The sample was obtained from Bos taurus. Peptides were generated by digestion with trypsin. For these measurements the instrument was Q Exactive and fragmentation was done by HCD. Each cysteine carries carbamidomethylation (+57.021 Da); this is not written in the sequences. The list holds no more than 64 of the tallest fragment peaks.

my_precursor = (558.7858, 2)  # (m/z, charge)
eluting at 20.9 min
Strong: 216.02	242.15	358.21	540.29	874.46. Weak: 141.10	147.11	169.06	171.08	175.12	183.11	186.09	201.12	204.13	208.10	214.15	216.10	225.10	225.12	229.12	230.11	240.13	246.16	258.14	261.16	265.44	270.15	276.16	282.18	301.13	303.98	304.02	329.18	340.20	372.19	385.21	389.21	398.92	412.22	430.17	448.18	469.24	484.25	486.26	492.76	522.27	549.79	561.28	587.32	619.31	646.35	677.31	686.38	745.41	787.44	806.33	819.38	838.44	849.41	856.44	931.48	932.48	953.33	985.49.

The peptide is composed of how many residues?
Peptide length = 12 residues.

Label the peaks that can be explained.
m/z 147.11: y1
m/z 204.13: y2
m/z 389.21: y4
m/z 646.35: y7
m/z 745.41: y8
m/z 874.46: y9
m/z 931.48: y10
m/z 186.09: b2
m/z 372.19: y4-NH3
m/z 856.44: y9-H2O
m/z 169.06: b2-NH3
m/z 225.10: b3-H2O
m/z 549.79: prec-H2O(2+)
m/z 240.13: internal-VSA-H2O
m/z 242.15: internal-AVA
m/z 258.14: internal-VSA
m/z 329.18: internal-SAVA
m/z 932.48: y10 M+1

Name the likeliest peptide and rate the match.
1. GQGEVSAVANGK, firm

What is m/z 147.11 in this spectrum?
Assignment for m/z 147.11: y1, i.e. the last residue (K), charge 1+.